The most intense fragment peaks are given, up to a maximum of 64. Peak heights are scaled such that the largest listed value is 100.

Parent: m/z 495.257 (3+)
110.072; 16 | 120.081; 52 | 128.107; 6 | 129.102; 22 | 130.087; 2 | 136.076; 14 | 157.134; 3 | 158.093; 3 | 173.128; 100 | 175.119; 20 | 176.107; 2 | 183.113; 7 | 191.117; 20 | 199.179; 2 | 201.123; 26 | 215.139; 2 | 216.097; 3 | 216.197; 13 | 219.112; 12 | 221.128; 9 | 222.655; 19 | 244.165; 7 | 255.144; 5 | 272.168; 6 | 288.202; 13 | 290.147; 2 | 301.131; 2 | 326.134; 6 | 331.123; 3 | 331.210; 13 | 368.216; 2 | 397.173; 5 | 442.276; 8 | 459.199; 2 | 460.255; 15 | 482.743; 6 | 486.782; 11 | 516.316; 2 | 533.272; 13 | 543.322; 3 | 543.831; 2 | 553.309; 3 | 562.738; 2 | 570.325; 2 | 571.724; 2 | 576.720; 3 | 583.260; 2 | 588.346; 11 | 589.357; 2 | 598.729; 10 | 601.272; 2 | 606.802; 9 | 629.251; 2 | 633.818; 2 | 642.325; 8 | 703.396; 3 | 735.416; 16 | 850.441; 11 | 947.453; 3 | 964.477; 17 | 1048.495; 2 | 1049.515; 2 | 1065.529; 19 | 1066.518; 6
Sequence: SLAFTNDFKEGVR 99%
Modifications: none
Chemical formula: C66H102N18O21
Bond coverage: 10 of 12
Residues whose order the peaks leave open: S1-L2, G11-V12
Marked peaks: Imm-F 120.08, y(1)-17 158.09, a(2) 173.13, y(1) 175.12, b(2)-18 183.11, internal-AF-28 191.12, b(2) 201.12, internal-TN 216.10, internal-AF 219.11, a(3) 244.17, internal-TND 331.12, y(3) 331.21, y(6)^2 368.22, y(4) 460.26, y(8)^2 482.74, y(9)^2 533.27, y(5)-18 570.33, y(5) 588.35, y(10)^2 606.80, y(11)-17^2 633.82, y(11)^2 642.33, y(6) 735.42, y(7) 850.44, y(8)-17 947.45, y(8) 964.48, y(9)-17 1048.50, y(9) 1065.53

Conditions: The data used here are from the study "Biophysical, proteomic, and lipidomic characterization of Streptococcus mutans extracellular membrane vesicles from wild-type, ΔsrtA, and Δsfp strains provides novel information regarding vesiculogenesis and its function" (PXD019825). The sample was sourced from Streptococcus mutans serotype C. Conditions of this sample: material: cytoplasmic membrane; medium: Terleckyj defined medium; genotype: srtA deletion. The proteins were cleaved with trypsin. The mass spectrometer used for acquisition was Q Exactive HF.